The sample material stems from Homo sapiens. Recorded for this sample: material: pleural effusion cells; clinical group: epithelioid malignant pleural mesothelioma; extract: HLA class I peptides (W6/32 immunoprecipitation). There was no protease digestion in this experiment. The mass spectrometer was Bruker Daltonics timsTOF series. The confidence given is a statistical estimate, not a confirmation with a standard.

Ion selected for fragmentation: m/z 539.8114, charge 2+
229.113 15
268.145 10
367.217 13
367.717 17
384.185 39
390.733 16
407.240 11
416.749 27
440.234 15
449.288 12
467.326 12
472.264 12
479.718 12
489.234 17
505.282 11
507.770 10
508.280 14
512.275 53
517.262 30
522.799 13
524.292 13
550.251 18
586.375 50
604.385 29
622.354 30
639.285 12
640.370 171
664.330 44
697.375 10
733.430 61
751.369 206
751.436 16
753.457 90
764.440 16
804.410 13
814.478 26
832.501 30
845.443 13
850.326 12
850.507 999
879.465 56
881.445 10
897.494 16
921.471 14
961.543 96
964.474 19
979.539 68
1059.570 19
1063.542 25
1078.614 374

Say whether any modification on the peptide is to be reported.
No modification to report.

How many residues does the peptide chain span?
It contains 9 residues.

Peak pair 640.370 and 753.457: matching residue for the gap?
Between the peaks lies a gap of 113.087, matching leucine or isoleucine (L/I), for which the residue mass is 113.084.

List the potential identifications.
VEPIKKHEV (prob. 0.99)

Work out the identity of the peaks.
229.113: b(2), 384.185: y(3), 416.749: b(7)++, 467.326: PIKK internal, 472.264: b(8)-H2O++, 512.275: y(4), 604.385: PIKKH internal, 622.354: y(5)-H2O, 640.370: y(5), 733.430: PIKKHE internal, 753.457: y(6), 814.478: b(7)-H2O, 832.501: b(7), 850.507: y(7), 961.543: b(8), 979.539: y(8), 1078.614: parent

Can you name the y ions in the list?
y3, y4, y5, y6, y7 and y8.

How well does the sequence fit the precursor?
That is an error of -9.3 ppm, since the calculated m/z is 539.8164.

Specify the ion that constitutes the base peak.
The signal at m/z 850.507 is annotated y(7): the last 7 residues (PIKKHEV), charge 1+.